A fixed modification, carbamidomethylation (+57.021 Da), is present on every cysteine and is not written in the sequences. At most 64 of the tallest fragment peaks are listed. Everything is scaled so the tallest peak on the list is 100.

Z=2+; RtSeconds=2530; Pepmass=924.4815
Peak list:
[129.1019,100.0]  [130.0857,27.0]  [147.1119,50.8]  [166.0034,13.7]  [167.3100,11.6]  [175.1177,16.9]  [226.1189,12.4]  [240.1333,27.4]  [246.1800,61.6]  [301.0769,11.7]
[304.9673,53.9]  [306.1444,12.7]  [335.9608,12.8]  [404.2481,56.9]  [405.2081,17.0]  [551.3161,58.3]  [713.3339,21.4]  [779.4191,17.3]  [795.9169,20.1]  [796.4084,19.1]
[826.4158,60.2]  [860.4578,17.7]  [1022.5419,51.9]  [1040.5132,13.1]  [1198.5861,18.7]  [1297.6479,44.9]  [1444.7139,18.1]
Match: KEFGGGHIKDEVFGTVK (confidence 99%)
Modifications: none | Chemical formula: C84H130N22O25 | Monoisotopic mass: 1846.9577 Da | Precursor error: -5.0 ppm | Explained intensity: 78% | Backbone bonds with an ion: 10 of 16 | Protein match: Twinfilin-1 (Twf1, Q91YR1) | Location: 110-126 | Taxon: Mus musculus | Order taken from the database: K1-E2, G4-H7, K9-D10, G14-T15
Peak annotations: y1-H2O+ = 129.10, y1-NH3+ = 130.09, y1+ = 147.11, b2-H2O+ = 240.13, y2+ = 246.18, internal FGT = 306.14, y4+ = 404.25, b3+ = 405.21, y5+ = 551.32, b7+ = 713.33, y7+ = 779.42, y15++ = 795.92, b8+ = 826.42, y9+ = 1022.54, b11+ = 1198.59, b12+ = 1297.65, b13+ = 1444.71

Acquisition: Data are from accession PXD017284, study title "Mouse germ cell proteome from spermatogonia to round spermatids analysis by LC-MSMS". Organism of origin: Mus musculus. Experimental condition: material: male germ cells; fraction: fraction 3. Proteolytic enzyme: trypsin. Measured on Q Exactive HF (HCD).